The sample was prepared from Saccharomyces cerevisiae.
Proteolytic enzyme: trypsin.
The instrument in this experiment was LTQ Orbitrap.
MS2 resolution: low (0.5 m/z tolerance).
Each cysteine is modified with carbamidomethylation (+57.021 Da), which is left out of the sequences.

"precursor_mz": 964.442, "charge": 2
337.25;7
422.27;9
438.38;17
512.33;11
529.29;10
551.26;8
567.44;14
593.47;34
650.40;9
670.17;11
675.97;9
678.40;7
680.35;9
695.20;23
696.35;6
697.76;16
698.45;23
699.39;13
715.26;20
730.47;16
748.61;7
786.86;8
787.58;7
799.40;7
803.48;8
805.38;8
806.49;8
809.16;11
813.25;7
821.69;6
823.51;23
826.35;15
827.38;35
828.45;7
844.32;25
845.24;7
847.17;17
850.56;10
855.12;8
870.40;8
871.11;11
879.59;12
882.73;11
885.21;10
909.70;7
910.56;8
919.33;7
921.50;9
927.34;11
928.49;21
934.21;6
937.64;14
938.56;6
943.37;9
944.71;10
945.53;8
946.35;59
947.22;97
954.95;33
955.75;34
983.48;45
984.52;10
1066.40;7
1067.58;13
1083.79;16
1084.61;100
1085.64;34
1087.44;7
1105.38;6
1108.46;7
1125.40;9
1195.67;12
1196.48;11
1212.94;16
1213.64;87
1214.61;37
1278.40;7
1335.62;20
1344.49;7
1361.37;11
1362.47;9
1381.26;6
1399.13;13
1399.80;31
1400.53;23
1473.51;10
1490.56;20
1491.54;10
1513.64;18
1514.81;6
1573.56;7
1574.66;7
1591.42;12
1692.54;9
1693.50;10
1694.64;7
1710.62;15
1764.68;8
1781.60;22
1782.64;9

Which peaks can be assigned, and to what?
y3+ = 337.25; y4+ = 438.38; y5+ = 567.44; y6+ = 695.20; y7+ = 823.51; y8+ = 983.48; y9+ = 1084.61; y10+ = 1213.64; y11+ = 1399.80; y12+ = 1513.64; y14++ = 879.59; b5+ = 529.29; b6+ = 715.26; b7+ = 844.32; b9+ = 1105.38; b11+ = 1361.37; b12+ = 1490.56; b13+ = 1591.42; y6-NH3+ = 678.40; y7-H2O+ = 805.38; y9-H2O+ = 1066.40; y9-NH3+ = 1067.58; y14-H2O++ = 870.40; b5-NH3+ = 512.33; b6-NH3+ = 698.45; b7-H2O+ = 826.35; b7-NH3+ = 827.38; b8-H2O+ = 927.34; b8-NH3+ = 928.49; b9-H2O+ = 1087.44; b11-NH3+ = 1344.49; b12-NH3+ = 1473.51; b13-H2O+ = 1573.56; parent-H2O++ = 955.75; y6+ 13C = 696.35; b6-NH3+ 13C = 699.39; b7-NH3+ 13C = 828.45; b7+ 13C = 845.24; y8+ 13C = 984.52; y9+ 13C = 1085.64; y10+ 13C = 1214.61; b11+ 13C = 1362.47; b12+ 13C = 1491.54; y12+ 13C = 1514.81

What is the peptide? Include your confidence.
VADENWETCQQETLAK(+6)
Conf.: 0.99

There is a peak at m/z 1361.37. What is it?
mz=1361.37; ion=b11+; description=the first 11 residues (VADENWETCQQ), charge 1+